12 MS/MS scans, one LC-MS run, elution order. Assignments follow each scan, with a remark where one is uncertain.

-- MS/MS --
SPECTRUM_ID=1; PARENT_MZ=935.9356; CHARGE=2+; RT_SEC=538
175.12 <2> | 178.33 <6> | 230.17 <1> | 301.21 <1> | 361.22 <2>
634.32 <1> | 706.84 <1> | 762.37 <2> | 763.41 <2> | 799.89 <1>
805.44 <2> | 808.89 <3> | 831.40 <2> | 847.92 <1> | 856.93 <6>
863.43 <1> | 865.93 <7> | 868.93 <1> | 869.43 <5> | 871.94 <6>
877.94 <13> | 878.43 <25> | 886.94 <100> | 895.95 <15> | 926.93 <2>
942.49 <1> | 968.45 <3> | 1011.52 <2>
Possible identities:
1. (tmt)-ASSSSRHS(ph)QGSEVSR	firm
Theoretical neutral mass: 1869.8533 Da | Explained intensity: 57% | Observed mass: 1869.857 Da | Order not shown by the fragments: S2-R6, G10-E12, V13-S14
Annotation:
886.94: p-H3PO4++
968.45: y9-H3PO4
175.12: y1
805.44: b6
926.93: p-H2O++
831.40: y8-H3PO4
361.22: y3
762.37: y7
1011.52: b8-H3PO4
799.89: b14-H3PO4++
706.84: b12-H3PO4++
634.32: y6
230.17: intact tag
301.21: b1
942.49: b7

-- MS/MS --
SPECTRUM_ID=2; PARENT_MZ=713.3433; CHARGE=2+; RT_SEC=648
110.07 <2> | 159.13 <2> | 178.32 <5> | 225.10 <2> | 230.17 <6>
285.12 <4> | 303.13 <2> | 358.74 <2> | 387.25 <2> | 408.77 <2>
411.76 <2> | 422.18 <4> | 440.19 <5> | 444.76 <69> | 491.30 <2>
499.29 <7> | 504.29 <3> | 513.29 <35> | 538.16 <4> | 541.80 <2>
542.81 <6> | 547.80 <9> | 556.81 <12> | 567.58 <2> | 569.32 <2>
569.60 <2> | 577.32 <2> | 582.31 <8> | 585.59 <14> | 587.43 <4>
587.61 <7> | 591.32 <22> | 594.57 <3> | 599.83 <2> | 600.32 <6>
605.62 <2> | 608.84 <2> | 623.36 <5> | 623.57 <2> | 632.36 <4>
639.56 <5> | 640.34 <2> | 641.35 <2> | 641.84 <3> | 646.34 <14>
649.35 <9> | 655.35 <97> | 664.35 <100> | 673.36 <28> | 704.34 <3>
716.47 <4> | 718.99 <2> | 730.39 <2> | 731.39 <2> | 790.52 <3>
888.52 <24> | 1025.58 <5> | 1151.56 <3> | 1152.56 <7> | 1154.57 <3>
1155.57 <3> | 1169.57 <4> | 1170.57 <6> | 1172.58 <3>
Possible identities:
1. (tmt)-K(tmt)EGDHSS(ph)Q	fair
2. (tmt)-K(tmt)EGDHS(ph)SQ	speculative
The doubt is over which residue is modified.
Observed mass: 1424.672 Da
Annotation (best match):
664.35: p-H3PO4++
444.76: b4++
513.29: b5++
888.52: b4
591.32: b7-H3PO4++
556.81: b6++
547.80: b6-H2O++
230.17: intact tag
1025.58: b5
440.19: y4-H3PO4
538.16: y4
587.43: b1
716.47: b2
504.29: b5-H2O++
704.34: p-H2O++
303.13: y3-H3PO4
110.07: immonium H
225.10: HS internal

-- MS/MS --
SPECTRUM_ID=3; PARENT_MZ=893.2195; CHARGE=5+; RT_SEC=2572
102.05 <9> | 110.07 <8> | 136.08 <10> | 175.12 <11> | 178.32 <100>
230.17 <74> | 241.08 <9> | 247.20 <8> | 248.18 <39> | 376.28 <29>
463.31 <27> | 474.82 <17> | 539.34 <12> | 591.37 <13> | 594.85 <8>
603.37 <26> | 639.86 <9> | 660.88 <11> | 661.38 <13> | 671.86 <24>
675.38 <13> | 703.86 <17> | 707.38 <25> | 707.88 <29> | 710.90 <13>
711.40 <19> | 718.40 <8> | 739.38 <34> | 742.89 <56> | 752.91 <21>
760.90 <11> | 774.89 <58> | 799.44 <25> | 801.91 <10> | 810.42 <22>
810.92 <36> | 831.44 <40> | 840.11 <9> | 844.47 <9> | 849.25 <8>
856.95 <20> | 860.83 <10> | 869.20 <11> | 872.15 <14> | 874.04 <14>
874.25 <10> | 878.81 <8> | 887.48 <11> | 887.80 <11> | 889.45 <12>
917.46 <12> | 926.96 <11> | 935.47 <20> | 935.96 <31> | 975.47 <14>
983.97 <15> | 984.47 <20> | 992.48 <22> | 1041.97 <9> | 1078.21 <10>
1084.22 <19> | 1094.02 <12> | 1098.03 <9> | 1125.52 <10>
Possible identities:
1. (tmt)-MK(tmt)VEMMSEAALN(deam)GNGEDLNSYDS(ph)DDQEK(tmt)QSK(tmt) with an M+1 precursor	tentative
2. (tmt)-MK(tmt)VEMMSEAALNGN(deam)GEDLNSYDS(ph)DDQEK(tmt)QSK(tmt) with an M+1 precursor	speculative
3. (tmt)-MK(tmt)VEMMSEAALNGNGEDLN(deam)SYDS(ph)DDQEK(tmt)QSK(tmt) with an M+1 precursor	speculative
Observed mass: 4461.061 Da (M+1 peak)
Annotation (best match):
230.17: intact tag
810.92: y10-H3PO4++ isotope
935.96: y12-H3PO4++ isotope
376.28: y1
463.31: y2
603.37: y6++
992.48: y13-H3PO4++
810.42: y10-H3PO4++
752.91: y9-H3PO4++
935.47: y12-H3PO4++
474.82: y4++
591.37: y3
661.38: y7++ isotope
917.46: b13-H2O++
889.45: b12-NH3++
539.34: y5++
660.88: y7++
136.08: immonium Y
1125.52: b17-NH3++
102.05: immonium E
718.40: y8++
594.85: y6-NH3++

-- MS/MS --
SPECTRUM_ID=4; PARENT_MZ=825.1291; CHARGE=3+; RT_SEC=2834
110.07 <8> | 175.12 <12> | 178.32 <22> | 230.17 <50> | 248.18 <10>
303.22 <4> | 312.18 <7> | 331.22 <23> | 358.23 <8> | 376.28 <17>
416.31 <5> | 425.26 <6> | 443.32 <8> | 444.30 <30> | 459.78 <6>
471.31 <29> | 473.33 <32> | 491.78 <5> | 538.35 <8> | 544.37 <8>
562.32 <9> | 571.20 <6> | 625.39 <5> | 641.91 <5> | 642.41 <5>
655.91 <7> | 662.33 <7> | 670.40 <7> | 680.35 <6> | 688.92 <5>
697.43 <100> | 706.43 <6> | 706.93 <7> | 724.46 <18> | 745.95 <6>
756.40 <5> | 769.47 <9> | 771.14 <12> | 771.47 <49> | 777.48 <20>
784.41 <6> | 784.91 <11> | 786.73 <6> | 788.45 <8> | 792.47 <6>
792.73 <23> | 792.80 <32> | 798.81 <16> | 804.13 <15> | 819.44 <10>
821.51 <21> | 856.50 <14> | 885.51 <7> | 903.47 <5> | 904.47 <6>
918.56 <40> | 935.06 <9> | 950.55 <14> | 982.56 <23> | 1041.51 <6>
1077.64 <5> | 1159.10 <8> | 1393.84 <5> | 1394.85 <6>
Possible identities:
1. (tmt)-TLPQ(deam)VS(ph)PK(tmt)TPPPM(ox)APK(tmt)	good
Theoretical neutral mass: 2472.3672 Da | Explained intensity: 49% | Observed mass: 2472.365 Da | Order not shown by the fragments: P3-Q4, S6-T9, P12-M13
Annotation:
697.43: b9-H3PO4++
230.17: intact tag
918.56: y7-CH4SO
473.33: y2
444.30: b2
982.56: y7
331.22: b1
821.51: y6-CH4SO
724.46: y5-CH4SO
376.28: y1
769.47: b5
544.37: y3
788.45: y5
670.40: b4
885.51: y6
792.47: p-H3PO4+++
1394.85: b9-H3PO4 isotope
745.95: b10-H3PO4++
459.78: y7-CH4SO++
491.78: y7++
416.31: a2
1393.84: b9-H3PO4
303.22: a1

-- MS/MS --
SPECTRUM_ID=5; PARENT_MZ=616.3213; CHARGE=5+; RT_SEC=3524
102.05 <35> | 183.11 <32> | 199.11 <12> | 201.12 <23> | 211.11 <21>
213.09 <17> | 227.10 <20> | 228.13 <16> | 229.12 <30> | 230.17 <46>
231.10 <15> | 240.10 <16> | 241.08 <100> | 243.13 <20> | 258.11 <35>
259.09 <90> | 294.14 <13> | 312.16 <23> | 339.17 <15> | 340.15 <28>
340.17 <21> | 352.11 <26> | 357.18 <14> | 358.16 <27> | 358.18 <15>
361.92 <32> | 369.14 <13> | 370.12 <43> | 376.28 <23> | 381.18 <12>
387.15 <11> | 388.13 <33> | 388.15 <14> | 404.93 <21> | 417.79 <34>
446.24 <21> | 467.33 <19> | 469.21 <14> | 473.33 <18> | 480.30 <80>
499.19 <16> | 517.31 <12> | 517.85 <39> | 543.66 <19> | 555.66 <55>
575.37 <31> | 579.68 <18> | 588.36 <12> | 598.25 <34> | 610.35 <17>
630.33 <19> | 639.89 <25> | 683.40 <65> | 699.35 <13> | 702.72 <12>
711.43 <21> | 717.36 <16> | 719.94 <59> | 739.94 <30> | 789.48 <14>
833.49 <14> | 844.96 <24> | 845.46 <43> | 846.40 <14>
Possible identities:
1. (tmt)-ESPSSQ(deam)S(ph)ASSLEVLSEDTVTK(tmt)K(tmt)	tentative
2. (tmt)-ESPSSQS(ph)ASSLEVLSEDTVTK(tmt)K(tmt) with an M+1 precursor	speculative
3. (tmt)-ESPSSQSAS(ph)SLEVLSEDTVTK(tmt)K(tmt) with an M+1 precursor	speculative
4. (tmt)-ESPSSQSASS(ph)LEVLSEDTVTK(tmt)K(tmt) with an M+1 precursor	speculative
Observed mass: 3076.570 Da
Annotation (best match):
683.40: y8++
230.17: intact tag
517.85: y5++
102.05: immonium E
417.79: y3++
575.37: y6++
739.94: y9++
639.89: y7++
376.28: y1
446.24: b2
630.33: b4
467.33: y4++
717.36: b5
846.40: b6
789.48: y10++
699.35: b5-H2O

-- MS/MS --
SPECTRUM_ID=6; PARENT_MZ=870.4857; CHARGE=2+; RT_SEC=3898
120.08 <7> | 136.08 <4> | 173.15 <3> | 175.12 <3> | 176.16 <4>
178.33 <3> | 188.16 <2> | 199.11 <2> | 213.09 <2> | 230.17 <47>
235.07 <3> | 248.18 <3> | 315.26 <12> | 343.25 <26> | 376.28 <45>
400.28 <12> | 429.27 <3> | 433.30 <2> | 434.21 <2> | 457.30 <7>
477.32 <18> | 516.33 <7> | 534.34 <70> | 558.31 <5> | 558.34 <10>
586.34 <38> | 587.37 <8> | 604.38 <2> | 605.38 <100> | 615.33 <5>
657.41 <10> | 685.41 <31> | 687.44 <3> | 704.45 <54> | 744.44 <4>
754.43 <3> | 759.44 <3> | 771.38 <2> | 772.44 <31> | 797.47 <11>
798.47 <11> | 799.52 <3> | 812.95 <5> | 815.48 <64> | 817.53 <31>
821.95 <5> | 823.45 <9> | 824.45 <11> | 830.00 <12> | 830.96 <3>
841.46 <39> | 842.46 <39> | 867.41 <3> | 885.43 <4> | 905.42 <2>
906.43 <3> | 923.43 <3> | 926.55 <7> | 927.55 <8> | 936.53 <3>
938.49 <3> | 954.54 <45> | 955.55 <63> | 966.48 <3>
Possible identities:
1. (tmt)-LGGEVSC(mmts)LVAGTK(tmt) with an M+2 precursor	firm
Theoretical neutral mass: 1736.9571 Da | Explained intensity: 58% | Observed mass: 1738.957 Da (M+2 peak) | Order not shown by the fragments: none
Annotation:
605.38: y4
534.34: y3
704.45: y5
230.17: intact tag
376.28: y1
586.34: b4
772.44: b6
817.53: y6
685.41: b5
343.25: b1
477.32: y2
400.28: b2
315.26: a1
558.34: a4
657.41: a5
587.37: y4-H2O
457.30: b3
516.33: y3-H2O
744.44: a6
754.43: b6-H2O
799.52: y6-H2O

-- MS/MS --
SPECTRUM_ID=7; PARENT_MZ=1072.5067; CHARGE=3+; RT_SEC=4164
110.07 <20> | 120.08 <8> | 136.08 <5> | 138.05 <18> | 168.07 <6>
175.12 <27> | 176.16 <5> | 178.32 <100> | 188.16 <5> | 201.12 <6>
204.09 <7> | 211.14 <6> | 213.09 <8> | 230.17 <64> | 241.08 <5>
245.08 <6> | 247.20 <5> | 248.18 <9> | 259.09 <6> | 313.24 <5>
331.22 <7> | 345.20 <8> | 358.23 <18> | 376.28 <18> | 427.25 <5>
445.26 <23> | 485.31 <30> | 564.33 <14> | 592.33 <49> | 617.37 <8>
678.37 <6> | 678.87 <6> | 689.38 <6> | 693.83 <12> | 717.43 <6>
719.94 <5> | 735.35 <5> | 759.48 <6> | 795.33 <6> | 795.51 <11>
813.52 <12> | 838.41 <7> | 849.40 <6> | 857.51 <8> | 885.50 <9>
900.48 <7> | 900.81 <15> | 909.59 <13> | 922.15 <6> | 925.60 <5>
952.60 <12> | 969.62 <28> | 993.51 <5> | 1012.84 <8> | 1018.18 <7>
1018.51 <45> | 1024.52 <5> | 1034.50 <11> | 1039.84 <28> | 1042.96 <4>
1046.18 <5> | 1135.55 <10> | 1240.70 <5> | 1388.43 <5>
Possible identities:
1. (tmt)-QSFPPVC(mmts)THNM(ox)LDDS(ph)SDPILTTIRR with an M+1 precursor	tentative
2. (tmt)-QSFPPVC(mmts)THNM(ox)LDDSS(ph)DPILTTIRR with an M+1 precursor	tentative
The doubt is over which residue is modified.
Observed mass: 3214.498 Da (M+1 peak)
Annotation (best match):
230.17: intact tag
592.33: b3
485.31: y8++
969.62: y8
175.12: y1
445.26: b2
110.07: immonium H
358.23: b1
564.33: a3
952.60: y8-NH3
693.83: b10++
1034.50: b7
1135.55: b8
885.50: b6
120.08: immonium F
857.51: a6
331.22: y2
678.87: y12-H3PO4++ isotope
689.38: b4
759.48: y6
678.37: y12-H3PO4++
427.25: b2-H2O
1240.70: y11-H3PO4

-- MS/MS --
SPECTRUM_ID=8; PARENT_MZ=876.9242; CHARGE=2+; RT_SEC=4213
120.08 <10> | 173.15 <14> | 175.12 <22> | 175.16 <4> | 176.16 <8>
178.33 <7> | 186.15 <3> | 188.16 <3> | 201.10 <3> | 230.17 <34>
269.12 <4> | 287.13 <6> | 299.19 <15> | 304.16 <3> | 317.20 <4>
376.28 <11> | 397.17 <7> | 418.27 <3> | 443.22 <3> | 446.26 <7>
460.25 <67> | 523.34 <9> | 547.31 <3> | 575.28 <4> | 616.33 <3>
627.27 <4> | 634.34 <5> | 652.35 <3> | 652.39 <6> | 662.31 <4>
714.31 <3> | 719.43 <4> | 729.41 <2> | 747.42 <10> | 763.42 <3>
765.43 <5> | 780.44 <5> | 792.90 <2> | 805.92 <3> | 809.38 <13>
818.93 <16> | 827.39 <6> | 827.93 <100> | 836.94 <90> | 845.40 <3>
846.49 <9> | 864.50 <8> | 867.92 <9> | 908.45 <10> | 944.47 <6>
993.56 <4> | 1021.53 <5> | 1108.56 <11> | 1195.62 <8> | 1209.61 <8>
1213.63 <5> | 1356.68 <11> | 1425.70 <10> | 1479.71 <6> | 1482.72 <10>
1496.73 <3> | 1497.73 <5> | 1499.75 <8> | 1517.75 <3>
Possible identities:
1. (tmt)-SFTSLVFS(ph)N(deam)GVER	tentative
2. (tmt)-S(ph)FTSLVFSNGVER with an M+1 precursor	speculative
Observed mass: 1751.834 Da
Annotation (best match):
827.93: p-H3PO4++
460.25: y4
230.17: intact tag
175.12: y1
120.08: immonium F
747.42: b5-H2O
846.49: b6-H2O
867.92: p-H2O++
1195.62: b9-H3PO4
864.50: b6
446.26: b2-H2O
287.13: y2-NH3
765.43: b5
634.34: b4-H2O
575.28: y5
993.56: b7-H2O
317.20: b1
652.35: b4
547.31: b3-H2O
304.16: y2
443.22: y4-NH3

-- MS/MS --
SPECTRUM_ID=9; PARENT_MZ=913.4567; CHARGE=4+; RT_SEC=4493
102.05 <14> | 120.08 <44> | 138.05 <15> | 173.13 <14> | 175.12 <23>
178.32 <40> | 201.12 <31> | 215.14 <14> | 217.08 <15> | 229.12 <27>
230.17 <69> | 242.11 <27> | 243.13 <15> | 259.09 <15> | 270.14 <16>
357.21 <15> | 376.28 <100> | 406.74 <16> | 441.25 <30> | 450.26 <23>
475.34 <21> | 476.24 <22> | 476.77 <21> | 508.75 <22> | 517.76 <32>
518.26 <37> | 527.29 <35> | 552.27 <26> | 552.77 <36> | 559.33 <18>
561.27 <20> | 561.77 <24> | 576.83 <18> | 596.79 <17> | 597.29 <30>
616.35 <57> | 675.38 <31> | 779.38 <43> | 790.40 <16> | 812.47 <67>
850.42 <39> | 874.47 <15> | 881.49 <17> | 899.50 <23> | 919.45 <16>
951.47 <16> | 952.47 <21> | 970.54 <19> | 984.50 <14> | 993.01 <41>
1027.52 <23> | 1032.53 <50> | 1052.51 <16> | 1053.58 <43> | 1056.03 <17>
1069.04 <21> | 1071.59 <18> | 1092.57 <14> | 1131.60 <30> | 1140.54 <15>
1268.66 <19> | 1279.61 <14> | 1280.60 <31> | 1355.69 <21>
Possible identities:
1. (tmt)-VTQ(deam)GPVS(ph)ATVEVTSPTGFVQSHVLEDVSQSVR	good
Theoretical neutral mass: 3649.8079 Da | Explained intensity: 36% | Observed mass: 3649.798 Da | Order not shown by the fragments: V1-Q3, P5-V6, S7-S14, P15-Q20, V27-V31
Annotation:
230.17: intact tag
812.47: b6
616.35: b4
1032.53: y9
120.08: immonium F
1053.58: b9-H3PO4
993.01: y18++
675.38: y6
1131.60: y10
175.12: y1
1027.52: y19-H2O++
1355.69: y12
1268.66: y11
559.33: b3
881.49: b7-H3PO4
919.45: y8
790.40: y7
984.50: y18-NH3++
102.05: immonium E

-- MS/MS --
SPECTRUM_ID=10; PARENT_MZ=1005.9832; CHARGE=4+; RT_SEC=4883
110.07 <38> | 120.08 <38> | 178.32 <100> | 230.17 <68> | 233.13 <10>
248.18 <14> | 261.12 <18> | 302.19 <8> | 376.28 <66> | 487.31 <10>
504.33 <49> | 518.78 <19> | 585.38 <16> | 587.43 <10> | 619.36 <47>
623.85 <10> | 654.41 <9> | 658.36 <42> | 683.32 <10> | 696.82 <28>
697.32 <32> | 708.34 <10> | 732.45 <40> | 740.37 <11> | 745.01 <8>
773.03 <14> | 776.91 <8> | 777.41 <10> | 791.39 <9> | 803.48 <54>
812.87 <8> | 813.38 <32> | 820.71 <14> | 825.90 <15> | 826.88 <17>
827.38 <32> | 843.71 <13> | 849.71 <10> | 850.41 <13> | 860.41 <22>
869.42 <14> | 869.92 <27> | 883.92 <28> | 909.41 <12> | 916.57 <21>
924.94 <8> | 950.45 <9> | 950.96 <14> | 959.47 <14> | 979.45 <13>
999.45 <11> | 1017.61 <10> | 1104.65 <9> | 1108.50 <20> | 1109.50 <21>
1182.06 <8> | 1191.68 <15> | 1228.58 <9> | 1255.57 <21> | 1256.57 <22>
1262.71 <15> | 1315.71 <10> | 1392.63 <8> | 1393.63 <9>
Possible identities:
1. (tmt)-SNPSHQRPLS(ph)PASC(mmts)PTFSLNS(ph)LASSTLALDQK(tmt) with an M+2 precursor	speculative
2. (tmt)-SNPSHQRPLS(ph)PASC(mmts)PTFSLN(deam)S(ph)LASSTLALDQK(tmt) with an M+1 precursor	speculative
3. (tmt)-SNPSHQRPLS(ph)PASC(mmts)PTFS(ph)LNSLASSTLALDQK(tmt) with an M+2 precursor	speculative
4. (tmt)-SNPSHQRPLS(ph)PASC(mmts)PT(ph)FSLNSLASSTLALDQK(tmt) with an M+2 precursor	speculative
Observed mass: 4019.904 Da (M+2 peak)
Annotation (best match):
230.17: intact tag
376.28: y1
803.48: y5
504.33: y2
619.36: y3
658.36: b10-H3PO4++
732.45: y4
120.08: immonium F
110.07: immonium H
860.41: b14-H3PO4++
916.57: y6
518.78: b7++
1262.71: y10
1191.68: y9
825.90: b13-H2O++
959.47: b16-H3PO4++
909.41: b14++
999.45: b16-H2O++
623.85: b9++
487.31: y2-NH3
1315.71: b10-H3PO4
1017.61: y7
1104.65: y8
791.39: b12++

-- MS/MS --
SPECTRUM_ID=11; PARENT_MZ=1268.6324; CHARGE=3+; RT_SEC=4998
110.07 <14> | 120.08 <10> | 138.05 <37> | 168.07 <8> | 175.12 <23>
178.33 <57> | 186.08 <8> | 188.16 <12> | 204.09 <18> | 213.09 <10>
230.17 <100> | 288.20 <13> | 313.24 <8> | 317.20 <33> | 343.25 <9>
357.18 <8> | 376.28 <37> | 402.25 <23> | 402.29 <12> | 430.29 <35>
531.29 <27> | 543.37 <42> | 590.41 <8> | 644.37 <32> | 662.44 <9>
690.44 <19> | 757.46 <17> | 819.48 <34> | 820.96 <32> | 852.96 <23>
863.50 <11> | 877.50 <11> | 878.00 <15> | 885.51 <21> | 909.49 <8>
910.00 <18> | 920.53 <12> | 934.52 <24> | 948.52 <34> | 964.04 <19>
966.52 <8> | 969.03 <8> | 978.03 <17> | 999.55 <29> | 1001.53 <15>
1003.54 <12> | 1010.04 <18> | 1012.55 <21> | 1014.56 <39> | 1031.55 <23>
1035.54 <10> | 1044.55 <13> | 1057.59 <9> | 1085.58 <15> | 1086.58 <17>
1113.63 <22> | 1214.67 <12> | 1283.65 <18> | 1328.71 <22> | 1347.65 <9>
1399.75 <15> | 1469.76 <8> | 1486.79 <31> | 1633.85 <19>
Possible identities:
1. (tmt)-SIIFEEHM(ox)DK(tmt)INSC(mmts)FSANTVEQIIENLR with an M+3 precursor	firm
Theoretical neutral mass: 3799.8989 Da | Explained intensity: 65% | Observed mass: 3802.875 Da (M+3 peak) | Order not shown by the fragments: M8-D9
Annotation:
230.17: intact tag
543.37: b3
1014.56: y8
430.29: b2
819.48: b5
948.52: b6
317.20: b1
644.37: y5
1486.79: y13
531.29: y4
852.96: b10++
402.25: y3
175.12: y1
1328.71: y11
1113.63: y9
885.51: y7
1633.85: y14
690.44: b4
1283.65: b9-CH4SO
1010.04: b13++
910.00: b11++ isotope
1086.58: b7 isotope
757.46: y6
1001.53: b13-NH3++
1399.75: y12
1085.58: b7
110.07: immonium H
288.20: y2
920.53: a6
402.29: a2
1214.67: y10
120.08: immonium F
1057.59: a7
662.44: a4
1347.65: b9
966.52: b12++
1469.76: y13-NH3
909.49: b11++
357.18: VEQ internal

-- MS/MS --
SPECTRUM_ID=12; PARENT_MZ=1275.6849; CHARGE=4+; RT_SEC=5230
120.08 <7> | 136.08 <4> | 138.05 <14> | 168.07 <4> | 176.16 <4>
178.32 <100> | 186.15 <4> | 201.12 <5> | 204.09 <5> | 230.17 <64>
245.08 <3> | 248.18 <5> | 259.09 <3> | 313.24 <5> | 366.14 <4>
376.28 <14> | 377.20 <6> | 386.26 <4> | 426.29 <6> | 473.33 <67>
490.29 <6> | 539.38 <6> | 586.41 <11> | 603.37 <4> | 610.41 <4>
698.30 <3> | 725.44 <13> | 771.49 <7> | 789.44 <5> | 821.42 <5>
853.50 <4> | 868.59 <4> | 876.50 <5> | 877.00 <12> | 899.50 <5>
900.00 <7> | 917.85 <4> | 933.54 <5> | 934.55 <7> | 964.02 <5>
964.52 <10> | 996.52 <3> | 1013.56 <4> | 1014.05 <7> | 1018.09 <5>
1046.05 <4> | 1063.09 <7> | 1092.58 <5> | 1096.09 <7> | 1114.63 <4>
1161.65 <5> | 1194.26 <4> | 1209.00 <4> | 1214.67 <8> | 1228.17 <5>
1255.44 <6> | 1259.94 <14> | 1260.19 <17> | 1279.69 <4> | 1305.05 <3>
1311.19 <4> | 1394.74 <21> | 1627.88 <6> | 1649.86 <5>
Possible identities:
1. (tmt)-M(ox)LLADQGQ(deam)SWK(tmt)EEVVTIDTWMQGLLK(tmt)PTC(mmts)LYGQLPK(tmt)	speculative
2. (tmt)-M(ox)LLADQ(deam)GQSWK(tmt)EEVVTIDTWMQGLLK(tmt)PTC(mmts)LYGQLPK(tmt)	speculative
3. (tmt)-M(ox)LLADQGQSWK(tmt)EEVVTIDTWMQGLLK(tmt)PTC(mmts)LYGQLPK(tmt) with an M+1 precursor	speculative
A deamidated peptide is hard to tell from a heavier isotope of the unmodified one.
Observed mass: 5098.710 Da
Annotation (best match):
473.33: y2
230.17: intact tag
1394.74: y10
376.28: y1
725.44: b5-CH4SO
586.41: y3
771.49: y5
934.55: y6
426.29: b2-CH4SO
539.38: b3-CH4SO
490.29: b2
377.20: b1
789.44: b5
876.50: y11++
1018.09: y14++
610.41: b4-CH4SO
1046.05: b14++
853.50: b6-CH4SO
136.08: immonium Y
603.37: b3
996.52: b13++

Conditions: Sample from Mus musculus. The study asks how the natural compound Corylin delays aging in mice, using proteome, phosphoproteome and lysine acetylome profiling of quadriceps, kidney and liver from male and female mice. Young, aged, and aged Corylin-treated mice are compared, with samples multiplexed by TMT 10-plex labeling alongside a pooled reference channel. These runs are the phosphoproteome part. Sample details: strain: C57BL/6J; material: quadriceps muscle; extract: TiO2 phosphopeptide enrichment (acetyl-lysine flow-through); sex: male; mixed groups: young, aged, aged + Corylin, pooled reference. The protease here was trypsin. The peptides were measured on Orbitrap Fusion Lumos.